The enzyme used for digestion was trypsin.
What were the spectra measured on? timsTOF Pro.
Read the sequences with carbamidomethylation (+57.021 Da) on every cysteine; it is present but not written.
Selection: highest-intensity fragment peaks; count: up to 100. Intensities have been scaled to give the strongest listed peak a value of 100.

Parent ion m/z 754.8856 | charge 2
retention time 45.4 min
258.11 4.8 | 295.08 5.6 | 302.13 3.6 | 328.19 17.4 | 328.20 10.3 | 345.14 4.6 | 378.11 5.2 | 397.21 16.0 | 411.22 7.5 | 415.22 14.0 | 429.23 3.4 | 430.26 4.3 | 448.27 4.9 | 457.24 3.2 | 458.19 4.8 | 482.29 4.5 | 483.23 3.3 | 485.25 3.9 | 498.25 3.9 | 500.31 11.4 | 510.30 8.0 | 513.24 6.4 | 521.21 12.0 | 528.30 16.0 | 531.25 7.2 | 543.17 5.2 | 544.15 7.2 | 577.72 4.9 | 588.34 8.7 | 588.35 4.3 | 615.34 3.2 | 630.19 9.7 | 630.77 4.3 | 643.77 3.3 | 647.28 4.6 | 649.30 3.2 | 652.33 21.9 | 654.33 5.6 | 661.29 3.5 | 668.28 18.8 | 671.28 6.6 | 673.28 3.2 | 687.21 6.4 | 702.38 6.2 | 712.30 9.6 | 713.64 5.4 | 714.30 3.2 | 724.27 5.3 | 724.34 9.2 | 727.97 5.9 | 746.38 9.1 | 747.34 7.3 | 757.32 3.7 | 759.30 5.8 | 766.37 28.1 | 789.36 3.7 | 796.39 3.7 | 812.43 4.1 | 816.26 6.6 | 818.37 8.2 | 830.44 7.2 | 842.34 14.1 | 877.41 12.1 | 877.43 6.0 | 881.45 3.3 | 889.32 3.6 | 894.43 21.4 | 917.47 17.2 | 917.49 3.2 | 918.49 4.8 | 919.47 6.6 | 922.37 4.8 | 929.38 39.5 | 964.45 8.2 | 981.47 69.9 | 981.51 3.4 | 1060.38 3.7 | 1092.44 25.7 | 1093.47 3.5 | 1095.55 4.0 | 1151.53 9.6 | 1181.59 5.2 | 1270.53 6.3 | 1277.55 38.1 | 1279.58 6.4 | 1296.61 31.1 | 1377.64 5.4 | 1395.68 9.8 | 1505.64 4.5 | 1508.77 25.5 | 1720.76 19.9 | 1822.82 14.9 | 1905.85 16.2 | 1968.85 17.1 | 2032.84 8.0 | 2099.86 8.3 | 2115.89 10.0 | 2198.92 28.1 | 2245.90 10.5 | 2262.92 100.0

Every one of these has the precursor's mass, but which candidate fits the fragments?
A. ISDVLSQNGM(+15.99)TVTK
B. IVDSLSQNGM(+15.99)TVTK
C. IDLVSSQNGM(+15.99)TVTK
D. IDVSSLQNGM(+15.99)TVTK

Selected: B, IVDSLSQNGM(+15.99)TVTK. Count the b and y ions that match: 9 for A, 12 for B, 8 for C and 9 for D.

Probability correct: 0.99
Peaks accounted for: 448.27 (y4), 652.33 (y6), 766.37 (y7), 894.43 (y8), 981.47 (y9), 1181.59 (y11), 1296.61 (y12), 1395.68 (y13), 328.19 (b3), 415.22 (b4), 528.30 (b5), 615.34 (b6), 588.34 (y6-CH4SO), 830.44 (y8-CH4SO), 877.41 (y8-NH3), 917.47 (y9-CH4SO), 964.45 (y9-NH3), 1279.58 (y12-NH3), 397.21 (b4-H2O), 510.30 (b5-H2O), 500.31 (a5), 746.38 (precursor-NH3^2), 1508.77 (precursor)